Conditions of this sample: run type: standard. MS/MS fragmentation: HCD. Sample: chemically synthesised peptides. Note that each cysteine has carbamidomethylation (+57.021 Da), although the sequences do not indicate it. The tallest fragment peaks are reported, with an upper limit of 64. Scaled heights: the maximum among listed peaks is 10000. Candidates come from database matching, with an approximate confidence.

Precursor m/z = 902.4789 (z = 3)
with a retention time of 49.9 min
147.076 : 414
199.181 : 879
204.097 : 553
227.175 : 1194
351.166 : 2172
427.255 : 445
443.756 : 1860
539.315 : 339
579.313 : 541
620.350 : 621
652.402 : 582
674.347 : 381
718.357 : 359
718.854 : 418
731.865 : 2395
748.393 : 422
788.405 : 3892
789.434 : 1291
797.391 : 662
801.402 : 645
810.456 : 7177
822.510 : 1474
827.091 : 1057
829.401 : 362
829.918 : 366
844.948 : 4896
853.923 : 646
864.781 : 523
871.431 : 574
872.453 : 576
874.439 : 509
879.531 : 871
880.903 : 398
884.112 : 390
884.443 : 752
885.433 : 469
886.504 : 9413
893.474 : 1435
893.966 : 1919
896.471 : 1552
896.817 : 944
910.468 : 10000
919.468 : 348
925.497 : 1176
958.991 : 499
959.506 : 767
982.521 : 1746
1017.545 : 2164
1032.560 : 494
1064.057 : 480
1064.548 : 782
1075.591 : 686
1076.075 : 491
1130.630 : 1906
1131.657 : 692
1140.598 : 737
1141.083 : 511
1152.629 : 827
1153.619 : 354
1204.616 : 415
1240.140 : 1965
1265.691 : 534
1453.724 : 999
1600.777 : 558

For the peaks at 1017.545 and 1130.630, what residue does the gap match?
The spacing comes out at 113.085. That corresponds to leucine or isoleucine (L/I), residue mass 113.084.

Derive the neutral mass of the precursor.
Neutral mass = 3 × (m/z − 1.00728) = 2704.415 Da.

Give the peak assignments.
199.18 -> a2 | 227.18 -> b2 | 427.26 -> b4 | 443.76 -> y8 2+ | 579.31 -> y5 | 674.35 -> b11 2+ | 731.87 -> b12 2+ | 748.39 -> y13 2+ | 788.41 -> b13 2+ | 827.09 -> y21 3+ | 844.95 -> b14 2+ | 864.78 -> y22 3+ | 886.50 -> y8 | 896.47 -> parent-H2O 3+ | 896.82 -> parent-NH3 3+ | 910.47 -> b15 2+ | 919.47 -> b8 | 958.99 -> b16 2+ | 1017.55 -> y9 | 1064.06 -> b18 2+ | 1130.63 -> y10 | 1204.62 -> y20 2+ | 1240.14 -> y21 2+

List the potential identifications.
{"ILAEESYLYKHDIIMPPLPFTSK": 0.99}